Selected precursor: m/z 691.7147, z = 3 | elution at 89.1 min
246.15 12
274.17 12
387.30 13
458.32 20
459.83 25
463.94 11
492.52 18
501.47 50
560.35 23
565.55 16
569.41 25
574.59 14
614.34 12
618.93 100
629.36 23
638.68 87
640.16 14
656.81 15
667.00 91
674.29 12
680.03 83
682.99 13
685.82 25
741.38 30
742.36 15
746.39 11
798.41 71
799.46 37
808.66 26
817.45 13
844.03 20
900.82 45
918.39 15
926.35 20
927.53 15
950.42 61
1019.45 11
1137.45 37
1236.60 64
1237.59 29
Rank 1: (+229.16)-FQLQATTQQGPGEAIVR
Probability correct: 0.99
Mass error: +0.3 ppm
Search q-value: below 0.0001
From protein: Neural cell adhesion molecule L1 (L1cam, Q6PGJ3)
Species: Mus musculus
Identified fragments: 274.17 (y2), 387.30 (y3), 458.32 (y4), 741.38 (y7), 798.41 (y8), 926.35 (y9), 463.94 (y9++), 746.39 (b4), 817.45 (b5), 918.39 (b6), 459.83 (b6++), 1019.45 (b7), 574.59 (b8++), 638.68 (b9++), 667.00 (b10++), 808.66 (b13++), 844.03 (b14++), 900.82 (b15++), 950.42 (b16++), 565.55 (b8-H2O++), 569.41 (y11-H2O++ or y5-H2O), 685.82 (precursor-H2O+++), 742.36 (y7 M+1), 799.46 (y8 M+1), 927.53 (y9 M+1)

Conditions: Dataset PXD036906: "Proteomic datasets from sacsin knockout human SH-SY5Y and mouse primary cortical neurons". The analysed material came from Mus musculus. Proteins were digested with trypsin. MS2 fragmentation method: CID. The fragment scans are low resolution (about ±0.5 m/z).